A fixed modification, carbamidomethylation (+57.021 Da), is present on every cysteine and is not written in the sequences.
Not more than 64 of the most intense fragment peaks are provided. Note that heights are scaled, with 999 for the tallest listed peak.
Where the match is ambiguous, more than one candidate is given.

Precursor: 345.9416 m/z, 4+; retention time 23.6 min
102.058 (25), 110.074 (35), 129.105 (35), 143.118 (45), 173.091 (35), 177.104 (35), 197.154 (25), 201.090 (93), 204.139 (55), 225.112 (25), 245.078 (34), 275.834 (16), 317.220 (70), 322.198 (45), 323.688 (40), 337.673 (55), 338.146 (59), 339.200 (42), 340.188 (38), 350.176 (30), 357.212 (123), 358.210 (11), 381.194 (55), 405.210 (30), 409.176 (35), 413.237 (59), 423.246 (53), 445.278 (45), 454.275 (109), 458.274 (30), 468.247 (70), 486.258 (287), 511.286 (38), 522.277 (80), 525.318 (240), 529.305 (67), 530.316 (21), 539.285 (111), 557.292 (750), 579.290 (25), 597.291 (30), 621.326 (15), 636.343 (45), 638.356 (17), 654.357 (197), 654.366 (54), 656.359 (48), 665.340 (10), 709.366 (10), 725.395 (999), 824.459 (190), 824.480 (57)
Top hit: KLDEAVAEAHLGK
Match probability: 0.99
Elemental formula: C60H101N17O20
Error: -2.6 ppm
Intensity explained: 81%
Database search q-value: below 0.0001
Order taken from the database: K1-D3, G12-K13
Peak labels: y2 = 204.139; y3 = 317.220; y4 = 454.275; y5 = 525.318; y6 = 654.357; y7 = 725.395; y8 = 824.459; b3 = 357.212; b4 = 486.258; b5 = 557.292; b6 = 656.359; y1-H2O = 129.105; y6-H2O = 636.343; b3-H2O = 339.200; b3-NH3 = 340.188; b4-H2O = 468.247; b5-H2O = 539.285; b6-H2O = 638.356; a5 = 529.305; int EA-CO = 173.091; int EA = 201.090; int DE = 245.078; int EAH = 338.146; int AEAH = 409.176; Imm-E = 102.058; Imm-H = 110.074; b3 isotope = 358.210; a5 isotope = 530.316

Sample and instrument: The protease here was trypsin.